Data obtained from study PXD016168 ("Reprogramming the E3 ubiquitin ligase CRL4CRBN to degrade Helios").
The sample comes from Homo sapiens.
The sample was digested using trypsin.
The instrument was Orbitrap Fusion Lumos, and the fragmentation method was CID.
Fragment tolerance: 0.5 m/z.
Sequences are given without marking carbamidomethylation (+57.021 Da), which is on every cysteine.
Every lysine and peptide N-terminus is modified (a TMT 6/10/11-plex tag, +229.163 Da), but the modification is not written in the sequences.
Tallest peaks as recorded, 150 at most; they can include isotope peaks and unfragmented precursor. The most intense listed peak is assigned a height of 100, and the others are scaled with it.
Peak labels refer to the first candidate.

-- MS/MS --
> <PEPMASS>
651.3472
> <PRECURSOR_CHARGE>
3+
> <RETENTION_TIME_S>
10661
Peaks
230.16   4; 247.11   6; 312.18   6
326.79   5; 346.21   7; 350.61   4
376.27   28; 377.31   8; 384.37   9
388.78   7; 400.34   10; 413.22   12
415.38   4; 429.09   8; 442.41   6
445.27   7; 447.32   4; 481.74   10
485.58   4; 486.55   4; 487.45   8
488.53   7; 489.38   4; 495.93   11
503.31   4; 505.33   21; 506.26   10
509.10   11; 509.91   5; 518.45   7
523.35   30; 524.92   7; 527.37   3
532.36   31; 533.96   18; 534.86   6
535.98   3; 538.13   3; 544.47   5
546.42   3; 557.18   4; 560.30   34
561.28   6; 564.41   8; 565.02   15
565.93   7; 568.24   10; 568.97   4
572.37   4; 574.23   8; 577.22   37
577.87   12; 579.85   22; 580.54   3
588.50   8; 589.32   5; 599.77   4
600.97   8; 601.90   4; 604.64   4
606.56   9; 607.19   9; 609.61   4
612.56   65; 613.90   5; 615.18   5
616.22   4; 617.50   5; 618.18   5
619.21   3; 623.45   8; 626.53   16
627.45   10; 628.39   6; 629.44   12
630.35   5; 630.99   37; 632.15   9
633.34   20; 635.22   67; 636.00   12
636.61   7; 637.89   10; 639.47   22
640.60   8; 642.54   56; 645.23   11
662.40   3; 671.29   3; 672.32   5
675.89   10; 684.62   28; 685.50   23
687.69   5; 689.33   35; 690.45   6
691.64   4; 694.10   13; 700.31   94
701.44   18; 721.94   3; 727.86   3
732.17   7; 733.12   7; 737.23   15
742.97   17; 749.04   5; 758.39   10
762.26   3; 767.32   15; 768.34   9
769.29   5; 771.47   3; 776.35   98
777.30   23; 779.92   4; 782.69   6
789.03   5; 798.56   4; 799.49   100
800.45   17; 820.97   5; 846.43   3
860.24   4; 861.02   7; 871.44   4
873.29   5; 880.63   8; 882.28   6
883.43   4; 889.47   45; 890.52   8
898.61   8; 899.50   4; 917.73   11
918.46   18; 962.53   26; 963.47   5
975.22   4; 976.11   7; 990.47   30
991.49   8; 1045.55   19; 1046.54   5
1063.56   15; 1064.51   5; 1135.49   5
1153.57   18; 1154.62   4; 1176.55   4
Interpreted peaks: 312.18 y2; 413.22 y3; 560.30 y4; 689.33 y5; 776.35 y6; 445.27 y7^2+; 990.47 y8; 495.93 y8^2+; 1153.57 y9; 577.22 y9^2+; 572.37 b3; 629.44 b4; 700.31 b5; 799.49 b6; 962.53 b7; 481.74 b7^2+; 1063.56 b8; 532.36 b8^2+; 671.29 y5-18; 758.39 y6-18; 1045.55 b8-18; 579.85 b9-18^2+; 623.45 b10-18^2+; 880.63 b14-18^2+; 523.35 b8-18^2+ or y13^3+; 889.47 y7 or b14^2+; 561.28 y4 iso1; 630.35 b4 iso1; 690.45 y5 iso1; 701.44 b5 iso1; 777.30 y6 iso1; 800.45 b6 iso1; 963.47 b7 iso1; 991.49 y8 iso1; 1046.54 b8-18 iso1; 1064.51 b8 iso1; 1154.62 y9 iso1
First choice: VGWGAVYTLSEFTHR [firm]
Mods: only the fixed ones; Formula: C88[13C]4H135N22[15N]O24; Theoretical neutral mass: 1951.0155 Da; Bonds covered: 11 of 14; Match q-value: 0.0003; Taxon: Homo sapiens; Neutral mass: 1951.020 Da; Residues whose order the peaks leave open: V1-W3, H14-R15